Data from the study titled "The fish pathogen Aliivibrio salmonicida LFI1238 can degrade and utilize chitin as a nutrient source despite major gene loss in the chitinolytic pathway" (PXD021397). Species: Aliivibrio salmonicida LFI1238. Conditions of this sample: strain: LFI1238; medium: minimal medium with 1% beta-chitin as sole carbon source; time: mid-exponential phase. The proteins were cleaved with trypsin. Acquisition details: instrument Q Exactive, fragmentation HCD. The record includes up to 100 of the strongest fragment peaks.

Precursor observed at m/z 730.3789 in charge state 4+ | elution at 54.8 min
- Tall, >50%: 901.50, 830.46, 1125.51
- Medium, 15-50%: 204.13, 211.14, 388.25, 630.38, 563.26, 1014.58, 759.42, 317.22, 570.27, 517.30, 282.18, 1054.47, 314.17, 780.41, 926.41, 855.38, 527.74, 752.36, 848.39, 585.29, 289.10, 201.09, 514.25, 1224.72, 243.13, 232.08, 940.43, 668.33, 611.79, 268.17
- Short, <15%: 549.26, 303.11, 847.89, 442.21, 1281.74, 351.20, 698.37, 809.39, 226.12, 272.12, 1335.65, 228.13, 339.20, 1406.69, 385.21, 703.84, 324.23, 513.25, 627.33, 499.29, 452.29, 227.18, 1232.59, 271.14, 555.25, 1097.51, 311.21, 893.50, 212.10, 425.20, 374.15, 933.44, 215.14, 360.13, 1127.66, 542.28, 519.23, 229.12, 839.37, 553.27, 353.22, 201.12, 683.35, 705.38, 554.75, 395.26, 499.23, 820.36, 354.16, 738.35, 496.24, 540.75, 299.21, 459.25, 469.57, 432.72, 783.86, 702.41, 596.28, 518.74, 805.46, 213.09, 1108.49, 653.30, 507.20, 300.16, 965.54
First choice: AQASTHGVGMNAPIAC(+57.02)AGPLLAAELEALGK
Confidence in the match: 99%
Close rivals: none
Elemental formula: C125H208N36O40S2; Theoretical neutral mass: 2917.4790 Da; Mass error: +2.6 ppm; Backbone bonds with an ion: 24 of 29; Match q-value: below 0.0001; Protein's organism: Aliivibrio salmonicida; Observed mass: 2917.486 Da; Residues the ladder does not order: A1-A3, S4-H6, G29-K30
Labelled peaks: int. AE = 201.09 | y2 = 204.13 | int. PI = 211.14 | int. EL-CO = 215.14 | int. AGP = 226.12 | int. LL = 227.18 | int. AC(+57.02) = 232.08 | int. EL = 243.13 | int. GPL = 268.17 | b3 = 271.14 | int. AAE = 272.12 | int. API = 282.18 | int. C(+57.02)AG = 289.10 | y3-H2O = 299.21 | int. GMN = 303.11 | int. AEL = 314.17 | y3 = 317.22 | int. PLL = 324.23 | int. AGPL = 339.20 | int. APIA = 353.22 | int. AC(+57.02)AG = 360.13 | int. GMNA = 374.15 | int. LAAE = 385.21 | y4 = 388.25 | int. PLLA = 395.26 | int. PIAC(+57.02) = 442.21 | y5-H2O = 499.29 | int. PIAC(+57.02)A = 513.25 | y5 = 517.30 | b11-H2O^2+ = 518.74 | b11-NH3^2+ = 519.23 | b11^2+ = 527.74 | b12-NH3^2+ = 554.75 | b12-NH3^2+ isotope = 555.25 | b12^2+ = 563.26 | int. PIAC(+57.02)AG = 570.27 | b6 = 596.28 | b13^2+ = 611.79 | y6 = 630.38 | b7 = 653.30 | b14^2+ = 668.33 | b15^2+ = 703.84 | b8 = 752.36 | y7 = 759.42 | b16^2+ = 783.86 | b9 = 809.39 | y8 = 830.46 | b18-NH3^2+ = 839.37 | b18^2+ = 847.89 | b18^2+ isotope = 848.39 | y9 = 901.50 | b10 = 940.43 | y10 = 1014.58 | b11 = 1054.47 | a12 = 1097.51 | b12-NH3 = 1108.49 | b12 = 1125.51 | y11 = 1127.66 | y12 = 1224.72 | y13 = 1281.74 | b14 = 1335.65 | b15 = 1406.69